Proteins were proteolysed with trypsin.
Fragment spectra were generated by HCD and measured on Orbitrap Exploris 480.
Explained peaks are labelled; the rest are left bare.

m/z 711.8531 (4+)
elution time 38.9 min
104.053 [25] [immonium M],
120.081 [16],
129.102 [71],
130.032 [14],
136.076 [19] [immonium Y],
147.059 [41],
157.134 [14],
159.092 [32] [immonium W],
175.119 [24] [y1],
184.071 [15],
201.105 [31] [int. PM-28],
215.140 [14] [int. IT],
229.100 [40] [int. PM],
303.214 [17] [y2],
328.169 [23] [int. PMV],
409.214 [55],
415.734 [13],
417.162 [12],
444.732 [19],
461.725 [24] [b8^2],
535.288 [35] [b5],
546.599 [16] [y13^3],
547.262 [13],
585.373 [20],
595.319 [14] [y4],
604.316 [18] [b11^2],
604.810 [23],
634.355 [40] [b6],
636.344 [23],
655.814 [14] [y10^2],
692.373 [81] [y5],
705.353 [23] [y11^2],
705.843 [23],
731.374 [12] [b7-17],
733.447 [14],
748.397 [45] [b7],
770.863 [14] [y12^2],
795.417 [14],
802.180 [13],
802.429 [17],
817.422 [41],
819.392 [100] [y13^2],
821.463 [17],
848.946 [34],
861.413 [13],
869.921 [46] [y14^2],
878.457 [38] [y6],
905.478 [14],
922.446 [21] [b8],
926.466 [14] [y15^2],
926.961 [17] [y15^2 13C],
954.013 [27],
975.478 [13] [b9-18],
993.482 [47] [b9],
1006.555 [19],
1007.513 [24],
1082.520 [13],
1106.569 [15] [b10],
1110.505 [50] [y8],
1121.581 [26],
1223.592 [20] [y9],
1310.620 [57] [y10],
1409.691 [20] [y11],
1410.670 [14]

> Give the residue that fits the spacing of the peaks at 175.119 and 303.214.
The residue mass of lysine (K) is 128.095, which matches the gap of 128.095.

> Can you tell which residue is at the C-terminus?
R = arginine.

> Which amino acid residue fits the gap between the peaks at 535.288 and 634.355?
Taking the difference yields 99.067, in agreement with valine (V), residue mass 99.068.

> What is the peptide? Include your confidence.
KGSYVVNC(+71.04)AITPMVSLCEWPYEKR
Est. probability: 0.90

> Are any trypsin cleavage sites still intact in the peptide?
2, located after K1 and K23.

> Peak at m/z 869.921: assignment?
What appears at m/z 869.921 is y14^2, namely the last 14 residues (TPMVSLCEWPYEKR), charge 2+.